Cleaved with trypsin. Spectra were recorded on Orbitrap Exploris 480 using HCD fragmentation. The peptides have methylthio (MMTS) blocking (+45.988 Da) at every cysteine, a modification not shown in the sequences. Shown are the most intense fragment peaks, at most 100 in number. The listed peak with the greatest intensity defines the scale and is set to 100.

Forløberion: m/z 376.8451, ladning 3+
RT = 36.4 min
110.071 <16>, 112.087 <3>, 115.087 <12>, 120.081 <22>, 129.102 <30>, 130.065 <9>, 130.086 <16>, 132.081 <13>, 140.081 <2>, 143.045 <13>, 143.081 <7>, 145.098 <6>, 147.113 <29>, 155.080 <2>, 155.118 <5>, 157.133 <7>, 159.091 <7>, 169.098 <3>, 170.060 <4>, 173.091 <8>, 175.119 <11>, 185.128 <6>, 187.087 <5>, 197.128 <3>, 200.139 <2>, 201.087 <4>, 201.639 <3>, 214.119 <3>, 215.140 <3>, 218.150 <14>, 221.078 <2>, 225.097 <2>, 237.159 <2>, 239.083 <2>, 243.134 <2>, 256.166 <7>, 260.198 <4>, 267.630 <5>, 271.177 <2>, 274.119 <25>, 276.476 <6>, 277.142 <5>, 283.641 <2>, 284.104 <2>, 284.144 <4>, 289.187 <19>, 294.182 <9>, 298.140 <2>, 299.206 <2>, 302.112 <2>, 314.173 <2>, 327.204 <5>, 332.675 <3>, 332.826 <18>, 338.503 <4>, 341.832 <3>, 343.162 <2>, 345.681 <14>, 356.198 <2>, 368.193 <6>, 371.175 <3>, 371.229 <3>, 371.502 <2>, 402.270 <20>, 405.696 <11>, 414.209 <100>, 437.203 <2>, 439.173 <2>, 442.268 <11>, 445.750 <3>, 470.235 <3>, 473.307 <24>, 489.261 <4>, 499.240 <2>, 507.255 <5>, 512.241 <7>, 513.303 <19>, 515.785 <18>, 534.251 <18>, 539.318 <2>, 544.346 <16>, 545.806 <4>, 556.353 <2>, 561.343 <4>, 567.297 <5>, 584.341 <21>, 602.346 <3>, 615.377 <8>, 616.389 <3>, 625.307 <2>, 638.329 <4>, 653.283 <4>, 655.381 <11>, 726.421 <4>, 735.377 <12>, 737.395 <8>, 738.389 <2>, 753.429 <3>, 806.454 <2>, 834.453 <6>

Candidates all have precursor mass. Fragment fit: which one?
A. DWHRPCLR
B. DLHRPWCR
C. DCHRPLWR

It is A, DWHRPCLR. b and y ions that find a matching peak: 10 for A, 2 for B and 2 for C.

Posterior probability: 0.99
Peak assignments: 175.119 [y1] | 437.203 [y3] | 534.251 [y4] | 267.630 [y4 2+] | 345.681 [y5 2+] | 414.209 [y6 2+] | 276.476 [y6 3+] | 507.255 [y7 2+] | 338.503 [y7 3+] | 302.112 [b2] | 439.173 [b3] | 298.140 [b4 2+] | 271.177 [y2-NH3] | 405.696 [y6-NH3 2+] | 284.104 [b2-H2O] | 274.119 [a2] | 371.175 [parent-NH3 3+] | 110.071 [imm H] | 112.087 [imm R-NH3] | 159.091 [imm W]